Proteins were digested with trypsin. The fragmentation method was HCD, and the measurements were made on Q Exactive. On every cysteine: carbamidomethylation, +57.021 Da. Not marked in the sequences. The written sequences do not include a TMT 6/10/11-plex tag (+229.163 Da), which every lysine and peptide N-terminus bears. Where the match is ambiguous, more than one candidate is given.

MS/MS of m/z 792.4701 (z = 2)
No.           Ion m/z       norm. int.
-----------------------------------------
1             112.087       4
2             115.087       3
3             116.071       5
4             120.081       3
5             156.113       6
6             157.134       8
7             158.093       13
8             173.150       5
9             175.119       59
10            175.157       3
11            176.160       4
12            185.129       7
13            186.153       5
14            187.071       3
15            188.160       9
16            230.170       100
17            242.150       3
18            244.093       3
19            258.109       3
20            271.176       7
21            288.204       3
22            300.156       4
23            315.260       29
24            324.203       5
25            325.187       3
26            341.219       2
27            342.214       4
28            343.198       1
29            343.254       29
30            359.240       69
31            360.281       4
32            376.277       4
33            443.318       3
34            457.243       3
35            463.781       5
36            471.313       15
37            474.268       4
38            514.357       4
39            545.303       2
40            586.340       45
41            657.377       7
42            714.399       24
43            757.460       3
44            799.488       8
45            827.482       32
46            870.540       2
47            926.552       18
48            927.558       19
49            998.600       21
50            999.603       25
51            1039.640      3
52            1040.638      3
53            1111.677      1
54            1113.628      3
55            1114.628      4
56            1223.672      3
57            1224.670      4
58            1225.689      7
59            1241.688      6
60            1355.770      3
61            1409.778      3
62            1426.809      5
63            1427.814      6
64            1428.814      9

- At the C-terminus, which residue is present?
  Arginine, symbol R.

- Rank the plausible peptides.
  IQDAGLVLADALR
Chance of being right: 0.99

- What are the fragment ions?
  immonium R-NH3 (112.09), internal LA-CO (157.13), y1-NH3 (158.09), y1 (175.12), internal LA (185.13), internal DA (187.07), tag ion (230.17), internal AGL (242.15), internal QD (244.09), internal ADA (258.11), y2-NH3 (271.18), y2 (288.20), internal LAD (300.16), a1 (315.26), internal AGLV (341.22), y3-NH3 (342.21), b1 (343.25), y3 (359.24), a2 (443.32), y4-NH3 (457.24), b2 (471.31), y4 (474.27), y5 (545.30), b3 (586.34), b4 (657.38), b5 (714.40), y7 (757.46), a6 (799.49), b6 (827.48), y8 (870.54), b7 (926.55), y9 (927.56), y10 (998.60), y10 iso1 (999.60), b8 (1039.64), b8 iso1 (1040.64), y11 (1113.63), y11 iso1 (1114.63), y12-H2O (1223.67), y12-NH3 (1224.67), b10 (1225.69), y12 (1241.69)

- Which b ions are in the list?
  b1, b2, b3, b4, b5, b6, b7, b8 and b10.

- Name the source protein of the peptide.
  Hydroxyacid-oxoacid transhydrogenase, mitochondrial (Adhfe1, Q8R0N6), residues 394 to 406.

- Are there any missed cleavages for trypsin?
  None were missed.

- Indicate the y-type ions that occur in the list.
  y1, y2, y3, y4, y5, y7, y8, y9, y10, y11 and y12.